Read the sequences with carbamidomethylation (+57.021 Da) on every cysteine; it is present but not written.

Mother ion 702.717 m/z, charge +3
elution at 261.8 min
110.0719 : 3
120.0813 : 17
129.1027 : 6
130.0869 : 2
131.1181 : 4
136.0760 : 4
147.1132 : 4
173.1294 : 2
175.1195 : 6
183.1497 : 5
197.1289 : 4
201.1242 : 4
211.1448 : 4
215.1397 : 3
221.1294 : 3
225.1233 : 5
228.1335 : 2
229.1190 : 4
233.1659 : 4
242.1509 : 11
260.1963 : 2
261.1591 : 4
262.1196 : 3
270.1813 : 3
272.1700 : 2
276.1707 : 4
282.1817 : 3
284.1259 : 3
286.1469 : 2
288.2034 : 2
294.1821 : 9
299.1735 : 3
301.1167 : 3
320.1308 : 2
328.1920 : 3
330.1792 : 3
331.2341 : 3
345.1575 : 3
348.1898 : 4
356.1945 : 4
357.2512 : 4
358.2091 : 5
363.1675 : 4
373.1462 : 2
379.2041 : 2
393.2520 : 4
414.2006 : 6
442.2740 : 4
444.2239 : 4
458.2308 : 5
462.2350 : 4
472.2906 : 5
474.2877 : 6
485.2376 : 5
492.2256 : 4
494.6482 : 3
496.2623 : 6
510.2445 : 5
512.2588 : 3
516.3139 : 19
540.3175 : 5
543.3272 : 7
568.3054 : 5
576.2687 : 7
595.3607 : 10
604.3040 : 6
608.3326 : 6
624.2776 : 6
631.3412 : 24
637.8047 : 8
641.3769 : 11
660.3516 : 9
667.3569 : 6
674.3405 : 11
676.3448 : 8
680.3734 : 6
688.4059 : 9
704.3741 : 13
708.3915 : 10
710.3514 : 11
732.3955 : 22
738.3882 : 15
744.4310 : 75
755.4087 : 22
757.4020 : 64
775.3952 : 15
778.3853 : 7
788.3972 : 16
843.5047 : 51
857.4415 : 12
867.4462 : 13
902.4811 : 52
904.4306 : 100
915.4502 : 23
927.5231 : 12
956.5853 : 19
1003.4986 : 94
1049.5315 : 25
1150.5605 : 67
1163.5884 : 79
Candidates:
1. KTSETDIEVFLVIDGQLAK - very high
Chemical formula: C94H156N22O32 | Calculated monoisotopic mass: 2105.1256 Da | Cleavages seen: 10 of 18 | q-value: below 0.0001 | From protein: S15 sporozoite-expressed protein (TGRH88_055940, A0A7J6JZK0) | Location: 330-348 | Organism: Toxoplasma gondii | Neutral mass: 2105.129 Da
Identified fragments: y1 147.1132, y3 331.2341, y5 516.3139, y6 631.3412, y7 744.4310, y8 843.5047, y9 956.5853, b7 775.3952, b8 904.4306, b9 1003.4986, b10 1150.5605, y1-H2O 129.1027, y1-NH3 130.0869, y2-NH3 201.1242, y4-NH3 442.2740, y10-H2O++ 543.3272, b3-H2O 299.1735, internal DI 229.1190, internal FL-CO 233.1659, internal FL 261.1591, internal DGQ 301.1167, internal IDGQ 414.2006, F immonium 120.0813
Further peaks fit a co-eluting peptide: LQNFFNTFVFK, 2+, precursor 702.87. Ions: b2 242.1509, y2 294.1821, b3 356.1945, y3 393.2520, y4 540.3175, y6 755.4087, y7 902.4811, y9 1163.5884

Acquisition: Species in the dataset: Homo sapiens and Toxoplasma gondii RH. Sample details: strain: RH AP2XII-1 mAID / AP2XI-2 mAID; material: infected human foreskin fibroblast cells; genotype: AP2XII-1 and AP2XI-2 conditional double knockdown (auxin-inducible degron); treatment: indole-3-acetic acid (AP2 depletion); time: 48 h; medium: DMEM with 10% fetal bovine serum. Proteins were proteolysed with trypsin. Note that the instrument was Q Exactive HF.